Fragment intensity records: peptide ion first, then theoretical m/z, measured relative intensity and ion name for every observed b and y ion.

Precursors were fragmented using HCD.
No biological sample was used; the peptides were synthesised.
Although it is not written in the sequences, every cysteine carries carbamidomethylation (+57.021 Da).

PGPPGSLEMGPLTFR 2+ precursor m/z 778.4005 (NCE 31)
mz=155.081 int=19 b2
mz=175.119 int=6 y1
mz=252.134 int=3 b3
mz=349.187 int=2 b4
mz=633.372 int=2 y5
mz=652.837 int=12 y12++
mz=690.393 int=10 y6
mz=701.363 int=100 y13++
mz=729.874 int=8 y14++
mz=821.434 int=9 y7
mz=950.476 int=10 y8
mz=1063.560 int=6 y9
mz=1207.614 int=10 y11
mz=1304.667 int=31 y12
mz=1458.741 int=6 y14

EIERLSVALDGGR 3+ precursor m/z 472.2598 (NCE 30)
mz=175.119 int=7 y1
mz=202.598 int=1 y4++
mz=232.140 int=1 y2
mz=243.134 int=3 b2
mz=259.140 int=6 y5++
mz=289.162 int=35 y3
mz=364.701 int=1 b6++
mz=404.189 int=100 y4
mz=517.273 int=48 y5
mz=522.301 int=4 y10++
mz=528.278 int=1 b4
mz=586.823 int=19 y11++
mz=588.310 int=31 y6
mz=641.362 int=1 b5
mz=643.365 int=4 y12++
mz=687.378 int=6 y7
mz=728.394 int=11 b6
mz=774.410 int=1 y8
mz=827.462 int=14 b7
mz=898.499 int=22 b8

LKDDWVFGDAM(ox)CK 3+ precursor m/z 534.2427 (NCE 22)
mz=147.113 int=7 y1
mz=242.186 int=2 b2
mz=263.112 int=1 y4++
mz=307.143 int=3 y2
mz=320.625 int=3 y5++
mz=329.663 int=5 b5++
mz=349.136 int=13 y6++
mz=379.198 int=17 b6++
mz=422.670 int=100 y7++
mz=452.732 int=10 b7++
mz=454.179 int=6 y3
mz=472.204 int=2 y8++
mz=472.240 int=2 b4
mz=481.243 int=4 b8++
mz=525.216 int=9 y4
mz=538.756 int=2 b9++
mz=574.275 int=1 b10++
mz=640.243 int=19 y5
mz=658.320 int=41 b5
mz=697.264 int=87 y6
mz=744.318 int=2 y12++
mz=757.388 int=74 b6
mz=844.333 int=70 y7
mz=904.456 int=6 b7
mz=943.401 int=1 y8
mz=961.478 int=1 b8

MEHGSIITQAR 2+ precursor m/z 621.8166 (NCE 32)
mz=175.119 int=13 y1
mz=246.156 int=3 y2
mz=398.149 int=22 b3
mz=455.171 int=3 b4
mz=475.262 int=9 y4
mz=491.775 int=100 y9++
mz=542.203 int=5 b5
mz=556.296 int=7 y10++
mz=588.346 int=16 y5
mz=655.287 int=3 b6
mz=701.430 int=13 y6
mz=768.371 int=3 b7
mz=788.462 int=21 y7
mz=845.484 int=73 y8

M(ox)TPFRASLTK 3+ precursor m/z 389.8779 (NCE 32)
mz=147.113 int=56 y1
mz=248.160 int=29 y2
mz=249.090 int=7 b2
mz=338.211 int=3 y6++
mz=361.245 int=5 y3
mz=411.745 int=44 y7++
mz=448.277 int=3 y4
mz=460.272 int=100 y8++
mz=510.795 int=2 y9++
mz=519.314 int=6 y5
mz=675.415 int=2 y6
mz=822.483 int=7 y7

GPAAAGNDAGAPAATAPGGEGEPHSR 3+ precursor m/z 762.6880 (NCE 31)
mz=155.081 int=13 b2
mz=175.119 int=2 y1
mz=226.119 int=14 b3
mz=248.635 int=3 y4++
mz=262.151 int=3 y2
mz=297.156 int=14 b4
mz=313.156 int=1 y5++
mz=341.667 int=1 y6++
mz=368.193 int=12 b5
mz=399.210 int=1 y3
mz=406.188 int=1 y7++
mz=425.214 int=3 b6
mz=434.699 int=2 y8++
mz=463.210 int=3 y9++
mz=496.263 int=28 y4
mz=511.736 int=100 y10++
mz=539.257 int=1 b7
mz=547.255 int=13 y11++
mz=597.779 int=2 y12++
mz=625.305 int=2 y5
mz=633.297 int=1 y13++
mz=654.284 int=4 b8
mz=682.327 int=11 y6
mz=717.342 int=6 y15++
mz=725.321 int=4 b9
mz=752.861 int=1 y16++
mz=781.371 int=1 y17++
mz=782.343 int=5 b10
mz=811.369 int=2 y7
mz=816.890 int=1 y18++
mz=853.380 int=30 b11
mz=868.391 int=6 y8
mz=874.403 int=1 y19++
mz=925.412 int=12 y9
mz=950.433 int=1 b12
mz=959.936 int=1 y21++
mz=995.454 int=1 y22++
mz=1021.470 int=5 b13
mz=1022.465 int=79 y10
mz=1030.973 int=1 y23++
mz=1066.491 int=1 y24++
mz=1092.507 int=3 b14
mz=1093.502 int=8 y11
mz=1193.555 int=1 b15
mz=1194.550 int=6 y12
mz=1264.592 int=3 b16
mz=1265.587 int=4 y13
mz=1336.624 int=1 y14
mz=1433.677 int=4 y15
mz=1561.735 int=1 y17

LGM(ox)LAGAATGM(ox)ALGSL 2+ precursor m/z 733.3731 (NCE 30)
mz=132.102 int=74 y1
mz=171.113 int=18 b2
mz=219.134 int=98 y2
mz=276.155 int=36 y3
mz=318.148 int=100 b3
mz=389.239 int=18 y4
mz=431.232 int=36 b4
mz=460.277 int=6 y5
mz=502.269 int=57 b5
mz=559.291 int=14 b6
mz=607.312 int=12 y6
mz=630.328 int=42 b7
mz=664.333 int=9 y7
mz=701.365 int=40 b8
mz=765.381 int=10 y8
mz=802.413 int=19 b9
mz=836.418 int=9 y9
mz=859.434 int=27 b10
mz=964.477 int=9 y11
mz=1006.470 int=29 b11
mz=1077.507 int=57 b12
mz=1190.591 int=9 b13

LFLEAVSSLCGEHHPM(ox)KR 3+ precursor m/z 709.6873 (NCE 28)
mz=175.119 int=22 y1
mz=261.160 int=100 b2
mz=374.244 int=21 b3
mz=503.286 int=12 b4
mz=547.302 int=37 y4
mz=574.324 int=10 b5
mz=640.803 int=9 y10++
mz=684.319 int=24 y11++
mz=727.835 int=89 y12++
mz=777.369 int=68 y13++
mz=812.888 int=77 y14++
mz=821.420 int=14 y6
mz=839.406 int=8 b15++
mz=877.409 int=90 y15++
mz=933.951 int=96 y16++
mz=1007.484 int=36 y8
mz=1007.485 int=36 y17++

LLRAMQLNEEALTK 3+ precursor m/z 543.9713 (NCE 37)
mz=147.113 int=40 y1
mz=227.175 int=9 b2
mz=248.160 int=57 y2
mz=293.181 int=3 b5++
mz=357.210 int=8 b6++
mz=361.245 int=21 y3
mz=383.277 int=15 b3
mz=432.282 int=34 y4
mz=454.314 int=12 b4
mz=459.251 int=4 y8++
mz=535.295 int=4 b9++
mz=561.324 int=25 y5
mz=585.354 int=60 b5
mz=690.367 int=29 y6
mz=713.413 int=100 b6
mz=742.401 int=8 b13++
mz=758.911 int=3 y13++
mz=804.410 int=34 y7
mz=826.497 int=13 b7
mz=917.494 int=11 y8
mz=940.540 int=5 b8
mz=1269.662 int=3 b11

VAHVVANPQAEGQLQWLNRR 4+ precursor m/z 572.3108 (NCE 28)
mz=171.113 int=1 b2
mz=175.119 int=1 y1
mz=308.172 int=9 b3
mz=346.198 int=2 b7++
mz=372.717 int=2 y5++
mz=394.724 int=7 b8++
mz=407.240 int=12 b4
mz=436.746 int=1 y6++
mz=457.581 int=1 y11+++
mz=458.754 int=3 b9++
mz=493.288 int=1 y7++
mz=494.272 int=3 b10++
mz=500.267 int=1 y12+++
mz=506.309 int=9 b5
mz=532.618 int=100 y13+++
mz=557.317 int=1 y8++
mz=570.633 int=1 y14+++
mz=577.346 int=16 b6
mz=585.828 int=20 y9++
mz=650.349 int=28 y10++
mz=685.868 int=91 y11++
mz=691.389 int=35 b7
mz=706.043 int=1 y18+++
mz=749.897 int=13 y12++
mz=798.424 int=11 y13++
mz=855.445 int=1 y14++
mz=916.500 int=1 b9

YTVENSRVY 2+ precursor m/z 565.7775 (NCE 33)
mz=182.081 int=8 y1
mz=265.118 int=28 b2
mz=281.150 int=2 y2
mz=364.187 int=1 b3
mz=425.706 int=1 b7++
mz=433.722 int=1 y7++
mz=437.251 int=4 y3
mz=484.246 int=1 y8++
mz=493.229 int=1 b4
mz=524.283 int=14 y4
mz=638.326 int=52 y5
mz=767.368 int=89 y6
mz=850.405 int=3 b7
mz=866.437 int=100 y7
mz=949.474 int=4 b8
mz=967.484 int=32 y8

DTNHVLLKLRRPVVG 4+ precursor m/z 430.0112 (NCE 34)
mz=175.108 int=6 y2
mz=217.082 int=5 b2
mz=371.229 int=2 y4
mz=398.761 int=12 y7++
mz=462.809 int=44 y8++
mz=462.973 int=54 y12+++
mz=468.184 int=7 b4
mz=500.988 int=26 y13+++
mz=519.351 int=76 y9++
mz=527.330 int=4 y5
mz=534.670 int=11 y14+++
mz=567.252 int=3 b5
mz=575.893 int=100 y10++
mz=625.427 int=92 y11++
mz=693.956 int=22 y12++
mz=750.978 int=2 y13++